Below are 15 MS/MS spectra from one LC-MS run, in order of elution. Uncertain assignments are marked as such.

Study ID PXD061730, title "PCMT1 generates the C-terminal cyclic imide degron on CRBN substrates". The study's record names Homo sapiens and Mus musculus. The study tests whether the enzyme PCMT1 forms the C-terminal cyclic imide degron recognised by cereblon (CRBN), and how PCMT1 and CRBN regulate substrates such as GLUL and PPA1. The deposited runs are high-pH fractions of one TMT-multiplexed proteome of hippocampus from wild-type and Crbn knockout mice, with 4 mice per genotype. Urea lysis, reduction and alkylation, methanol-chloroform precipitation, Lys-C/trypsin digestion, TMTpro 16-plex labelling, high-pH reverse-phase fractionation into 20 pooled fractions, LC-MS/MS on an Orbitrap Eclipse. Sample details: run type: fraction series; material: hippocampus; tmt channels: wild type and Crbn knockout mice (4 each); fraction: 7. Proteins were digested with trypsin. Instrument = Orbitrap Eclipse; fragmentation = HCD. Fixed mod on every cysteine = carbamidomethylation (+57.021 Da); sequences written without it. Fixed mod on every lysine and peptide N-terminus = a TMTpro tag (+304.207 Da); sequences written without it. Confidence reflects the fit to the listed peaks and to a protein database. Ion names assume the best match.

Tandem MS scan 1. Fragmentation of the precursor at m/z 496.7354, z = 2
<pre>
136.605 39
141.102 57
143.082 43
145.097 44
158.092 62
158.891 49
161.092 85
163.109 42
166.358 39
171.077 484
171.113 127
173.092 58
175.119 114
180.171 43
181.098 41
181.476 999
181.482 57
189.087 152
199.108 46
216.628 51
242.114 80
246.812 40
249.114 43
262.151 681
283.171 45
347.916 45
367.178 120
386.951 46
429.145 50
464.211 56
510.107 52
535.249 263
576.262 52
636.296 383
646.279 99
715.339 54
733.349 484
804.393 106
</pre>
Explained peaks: no assignments
Match: unassigned

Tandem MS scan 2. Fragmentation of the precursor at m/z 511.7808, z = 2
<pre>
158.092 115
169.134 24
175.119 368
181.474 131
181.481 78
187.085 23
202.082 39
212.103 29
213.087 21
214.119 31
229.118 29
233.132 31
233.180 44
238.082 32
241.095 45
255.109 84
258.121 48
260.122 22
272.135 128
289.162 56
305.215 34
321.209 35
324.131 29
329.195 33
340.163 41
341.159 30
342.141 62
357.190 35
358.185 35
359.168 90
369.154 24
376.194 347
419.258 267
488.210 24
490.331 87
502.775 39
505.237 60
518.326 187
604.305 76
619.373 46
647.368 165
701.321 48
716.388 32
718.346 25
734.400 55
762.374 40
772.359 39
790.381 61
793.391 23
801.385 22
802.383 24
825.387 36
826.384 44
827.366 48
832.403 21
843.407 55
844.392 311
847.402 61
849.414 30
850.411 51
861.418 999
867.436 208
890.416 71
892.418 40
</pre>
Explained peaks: no assignments
Match: unassigned

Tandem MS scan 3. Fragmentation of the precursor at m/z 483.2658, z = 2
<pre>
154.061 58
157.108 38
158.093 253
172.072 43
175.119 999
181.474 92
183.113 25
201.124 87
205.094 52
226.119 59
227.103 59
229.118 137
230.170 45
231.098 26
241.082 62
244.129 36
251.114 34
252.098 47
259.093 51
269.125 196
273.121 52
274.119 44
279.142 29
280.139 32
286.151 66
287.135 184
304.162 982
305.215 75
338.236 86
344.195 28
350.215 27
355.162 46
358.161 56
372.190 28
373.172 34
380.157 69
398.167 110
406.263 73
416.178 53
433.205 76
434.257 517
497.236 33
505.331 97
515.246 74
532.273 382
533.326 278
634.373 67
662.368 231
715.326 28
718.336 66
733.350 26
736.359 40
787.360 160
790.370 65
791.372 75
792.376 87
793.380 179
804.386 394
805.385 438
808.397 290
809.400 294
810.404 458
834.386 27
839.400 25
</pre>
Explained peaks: no assignments
Match: unidentified

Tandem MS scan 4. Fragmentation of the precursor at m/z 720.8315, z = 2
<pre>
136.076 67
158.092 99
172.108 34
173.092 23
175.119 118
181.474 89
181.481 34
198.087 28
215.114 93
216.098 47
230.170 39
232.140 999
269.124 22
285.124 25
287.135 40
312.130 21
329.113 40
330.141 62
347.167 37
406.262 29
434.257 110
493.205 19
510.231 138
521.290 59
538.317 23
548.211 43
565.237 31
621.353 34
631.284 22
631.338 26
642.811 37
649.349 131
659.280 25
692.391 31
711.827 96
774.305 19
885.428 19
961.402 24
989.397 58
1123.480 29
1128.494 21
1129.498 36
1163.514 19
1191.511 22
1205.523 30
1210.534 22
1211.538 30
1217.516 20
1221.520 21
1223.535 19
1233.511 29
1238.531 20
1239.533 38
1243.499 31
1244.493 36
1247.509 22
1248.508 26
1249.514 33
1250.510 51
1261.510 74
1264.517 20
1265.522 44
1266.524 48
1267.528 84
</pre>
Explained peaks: no assignments
Match: no confident match

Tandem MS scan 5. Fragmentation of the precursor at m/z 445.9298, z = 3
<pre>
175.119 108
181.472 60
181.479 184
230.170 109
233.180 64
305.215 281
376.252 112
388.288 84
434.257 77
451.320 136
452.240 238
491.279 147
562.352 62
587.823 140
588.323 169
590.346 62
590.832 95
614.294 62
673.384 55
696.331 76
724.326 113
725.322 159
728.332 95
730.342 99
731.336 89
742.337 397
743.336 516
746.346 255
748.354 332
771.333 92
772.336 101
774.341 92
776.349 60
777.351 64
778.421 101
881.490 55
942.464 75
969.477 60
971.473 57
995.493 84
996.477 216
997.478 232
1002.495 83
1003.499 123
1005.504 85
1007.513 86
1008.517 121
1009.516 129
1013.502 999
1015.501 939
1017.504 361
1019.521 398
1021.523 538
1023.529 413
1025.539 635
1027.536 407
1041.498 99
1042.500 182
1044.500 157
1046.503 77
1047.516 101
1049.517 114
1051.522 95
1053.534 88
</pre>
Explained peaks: no assignments
Match: unidentified

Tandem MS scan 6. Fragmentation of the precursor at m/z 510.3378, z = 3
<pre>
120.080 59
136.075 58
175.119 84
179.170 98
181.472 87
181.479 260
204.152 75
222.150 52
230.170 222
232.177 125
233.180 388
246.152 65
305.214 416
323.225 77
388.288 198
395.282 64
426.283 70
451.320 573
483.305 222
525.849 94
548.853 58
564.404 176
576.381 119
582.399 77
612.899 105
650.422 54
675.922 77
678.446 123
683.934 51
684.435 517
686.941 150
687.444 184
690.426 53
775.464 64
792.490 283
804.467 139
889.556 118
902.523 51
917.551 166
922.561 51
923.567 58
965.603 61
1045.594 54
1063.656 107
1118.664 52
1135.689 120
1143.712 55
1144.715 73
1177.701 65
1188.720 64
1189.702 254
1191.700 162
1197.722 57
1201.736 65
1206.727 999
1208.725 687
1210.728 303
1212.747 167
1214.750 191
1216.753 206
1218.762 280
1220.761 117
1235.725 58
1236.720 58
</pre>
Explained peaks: no assignments
Match: no reliable match

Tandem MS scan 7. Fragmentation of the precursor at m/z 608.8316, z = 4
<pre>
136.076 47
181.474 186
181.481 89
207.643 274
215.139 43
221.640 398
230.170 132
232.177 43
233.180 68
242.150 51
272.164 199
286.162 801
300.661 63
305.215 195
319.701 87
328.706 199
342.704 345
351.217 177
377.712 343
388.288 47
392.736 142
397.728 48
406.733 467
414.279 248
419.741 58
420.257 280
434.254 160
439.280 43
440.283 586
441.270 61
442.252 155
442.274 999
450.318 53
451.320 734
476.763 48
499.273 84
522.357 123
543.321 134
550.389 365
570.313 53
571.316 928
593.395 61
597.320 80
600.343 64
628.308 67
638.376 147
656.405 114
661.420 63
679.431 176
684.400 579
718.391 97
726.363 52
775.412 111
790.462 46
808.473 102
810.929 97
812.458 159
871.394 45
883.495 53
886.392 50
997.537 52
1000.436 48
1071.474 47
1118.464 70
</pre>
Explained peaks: no assignments
Match: no reliable match

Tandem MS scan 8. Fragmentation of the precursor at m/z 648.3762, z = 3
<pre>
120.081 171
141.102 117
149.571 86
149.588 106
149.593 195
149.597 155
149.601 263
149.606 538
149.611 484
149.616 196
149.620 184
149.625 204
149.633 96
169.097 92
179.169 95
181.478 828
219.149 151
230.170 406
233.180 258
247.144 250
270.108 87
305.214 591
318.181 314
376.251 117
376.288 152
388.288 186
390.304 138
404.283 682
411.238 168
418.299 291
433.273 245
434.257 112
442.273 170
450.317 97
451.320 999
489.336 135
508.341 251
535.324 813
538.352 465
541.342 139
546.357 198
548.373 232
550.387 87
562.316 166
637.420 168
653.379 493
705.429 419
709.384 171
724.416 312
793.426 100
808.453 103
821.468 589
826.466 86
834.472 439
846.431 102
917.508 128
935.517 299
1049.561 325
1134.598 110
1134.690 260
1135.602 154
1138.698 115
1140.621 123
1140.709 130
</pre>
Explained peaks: no assignments
Match: no peptide assigned

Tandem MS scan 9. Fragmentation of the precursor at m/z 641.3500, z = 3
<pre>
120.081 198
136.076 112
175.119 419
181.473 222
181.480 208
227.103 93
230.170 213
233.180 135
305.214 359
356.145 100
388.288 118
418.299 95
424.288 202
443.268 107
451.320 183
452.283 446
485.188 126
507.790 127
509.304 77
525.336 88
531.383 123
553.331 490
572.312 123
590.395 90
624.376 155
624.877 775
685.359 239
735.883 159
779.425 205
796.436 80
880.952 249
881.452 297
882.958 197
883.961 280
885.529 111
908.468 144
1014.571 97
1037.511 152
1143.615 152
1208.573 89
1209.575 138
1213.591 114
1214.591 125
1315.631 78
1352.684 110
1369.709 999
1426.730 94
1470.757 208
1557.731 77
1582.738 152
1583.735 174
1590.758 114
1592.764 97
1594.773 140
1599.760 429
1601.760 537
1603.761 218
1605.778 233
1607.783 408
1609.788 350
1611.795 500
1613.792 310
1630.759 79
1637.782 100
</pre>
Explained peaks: y1 +R 175.119 | y7 885.529 | y7^2 443.268 | y8 +E 1014.571 | y8^2 507.790 | y9 +E 1143.615 | y9^2 572.312 | b4 779.425 | b5 +E 908.468 | b6 +E 1037.511 | a2 509.304 | tag ion 305.214
Match: MTLEEELQEAIRR (uncertain, 45%)

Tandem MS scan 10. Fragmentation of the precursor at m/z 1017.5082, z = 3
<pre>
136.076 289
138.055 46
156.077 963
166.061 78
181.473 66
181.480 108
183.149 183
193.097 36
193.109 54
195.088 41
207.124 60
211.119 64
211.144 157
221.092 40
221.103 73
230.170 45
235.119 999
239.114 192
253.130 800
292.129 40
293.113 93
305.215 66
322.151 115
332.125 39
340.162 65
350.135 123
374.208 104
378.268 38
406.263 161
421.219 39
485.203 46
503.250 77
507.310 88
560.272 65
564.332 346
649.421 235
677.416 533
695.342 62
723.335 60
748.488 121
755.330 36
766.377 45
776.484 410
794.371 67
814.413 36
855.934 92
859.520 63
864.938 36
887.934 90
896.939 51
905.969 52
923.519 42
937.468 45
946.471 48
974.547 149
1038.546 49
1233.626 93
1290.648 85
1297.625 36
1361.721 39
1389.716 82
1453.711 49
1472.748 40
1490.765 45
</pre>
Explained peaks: no assignments
Match: unknown

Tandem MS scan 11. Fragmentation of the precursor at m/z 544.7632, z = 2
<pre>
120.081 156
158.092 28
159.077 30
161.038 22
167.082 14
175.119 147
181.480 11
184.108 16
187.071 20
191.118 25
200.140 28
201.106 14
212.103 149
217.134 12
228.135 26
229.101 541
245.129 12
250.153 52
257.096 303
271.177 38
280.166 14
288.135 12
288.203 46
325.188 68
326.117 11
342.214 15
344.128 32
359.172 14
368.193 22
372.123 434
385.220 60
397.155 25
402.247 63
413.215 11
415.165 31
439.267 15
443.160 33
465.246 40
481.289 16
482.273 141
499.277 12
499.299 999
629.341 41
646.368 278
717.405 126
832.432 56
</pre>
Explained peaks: no assignments
Match: none found

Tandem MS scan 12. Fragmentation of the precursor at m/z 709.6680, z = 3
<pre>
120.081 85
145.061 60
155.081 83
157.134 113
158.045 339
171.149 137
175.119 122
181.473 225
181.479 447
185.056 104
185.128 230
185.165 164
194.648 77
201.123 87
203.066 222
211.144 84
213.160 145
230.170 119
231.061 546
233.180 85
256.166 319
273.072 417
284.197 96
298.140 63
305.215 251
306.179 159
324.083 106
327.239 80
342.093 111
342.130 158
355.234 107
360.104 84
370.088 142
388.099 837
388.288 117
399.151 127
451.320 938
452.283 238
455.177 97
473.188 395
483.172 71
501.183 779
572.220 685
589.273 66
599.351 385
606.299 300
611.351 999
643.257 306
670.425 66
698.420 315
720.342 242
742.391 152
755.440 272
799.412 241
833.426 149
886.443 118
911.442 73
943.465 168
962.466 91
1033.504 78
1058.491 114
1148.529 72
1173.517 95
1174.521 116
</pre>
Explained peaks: no assignments
Match: no reliable match

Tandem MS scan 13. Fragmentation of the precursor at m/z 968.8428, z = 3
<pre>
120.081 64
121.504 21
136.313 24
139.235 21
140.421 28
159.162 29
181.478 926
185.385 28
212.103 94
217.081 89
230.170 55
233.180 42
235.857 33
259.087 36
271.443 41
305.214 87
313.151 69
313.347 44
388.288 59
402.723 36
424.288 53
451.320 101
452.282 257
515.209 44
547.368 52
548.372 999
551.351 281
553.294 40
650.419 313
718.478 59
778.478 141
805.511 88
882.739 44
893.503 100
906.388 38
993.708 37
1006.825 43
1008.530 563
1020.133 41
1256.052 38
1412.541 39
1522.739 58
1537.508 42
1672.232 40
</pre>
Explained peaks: y1 +K 451.320 | y2 +P 548.372 | y4 +GI 718.478 | y5 +S 805.511 | b1 +F 452.282 | b2 +V 551.351 | b3 +V 650.419 | b4 +Q 778.478 | b5 +D 893.503 | b6 +D 1008.530 | b11 1522.739 | a1 424.288 | internal PN 212.103 | internal TD 217.081 | internal PNT 313.151 | internal PNTSD 515.209 | imm. F 120.081 | tag ion 305.214
Match: FVVQDDPNTSDFTDTISGIPK (secure, 99%)
Modifications: only the fixed ones; Elemental formula: C117[13C]14H204N26[15N]4O43; Mass error: +0.6 ppm; Share of listed intensity explained: 65%; Taxon: Mus musculus; Residues the ladder does not order: P7-D11, F12-I16, G18-I19

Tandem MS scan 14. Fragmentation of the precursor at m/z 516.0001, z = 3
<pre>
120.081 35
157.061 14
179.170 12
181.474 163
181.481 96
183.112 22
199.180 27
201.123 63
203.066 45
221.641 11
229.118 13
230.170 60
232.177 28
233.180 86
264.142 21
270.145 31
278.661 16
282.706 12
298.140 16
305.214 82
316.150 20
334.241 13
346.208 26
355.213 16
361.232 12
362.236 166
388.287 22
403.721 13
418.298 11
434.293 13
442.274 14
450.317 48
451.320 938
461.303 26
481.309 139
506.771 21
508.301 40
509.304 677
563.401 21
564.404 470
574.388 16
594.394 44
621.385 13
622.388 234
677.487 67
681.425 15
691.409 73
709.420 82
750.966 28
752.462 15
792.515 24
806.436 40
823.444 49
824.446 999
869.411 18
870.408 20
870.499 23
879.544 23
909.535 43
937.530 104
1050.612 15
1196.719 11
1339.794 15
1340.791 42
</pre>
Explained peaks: no assignments
Match: no confident match

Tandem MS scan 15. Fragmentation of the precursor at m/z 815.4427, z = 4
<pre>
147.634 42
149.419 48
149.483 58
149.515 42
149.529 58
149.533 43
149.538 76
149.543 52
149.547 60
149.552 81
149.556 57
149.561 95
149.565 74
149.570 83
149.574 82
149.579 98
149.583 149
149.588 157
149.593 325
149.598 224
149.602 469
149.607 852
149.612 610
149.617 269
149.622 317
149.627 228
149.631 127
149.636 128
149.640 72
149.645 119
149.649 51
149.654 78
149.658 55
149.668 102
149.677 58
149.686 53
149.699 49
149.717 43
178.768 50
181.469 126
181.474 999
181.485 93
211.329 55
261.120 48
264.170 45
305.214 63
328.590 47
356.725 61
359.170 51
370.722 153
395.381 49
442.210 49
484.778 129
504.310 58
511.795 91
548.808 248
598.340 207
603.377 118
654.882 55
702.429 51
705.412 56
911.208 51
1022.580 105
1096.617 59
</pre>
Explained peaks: no assignments
Match: no reliable match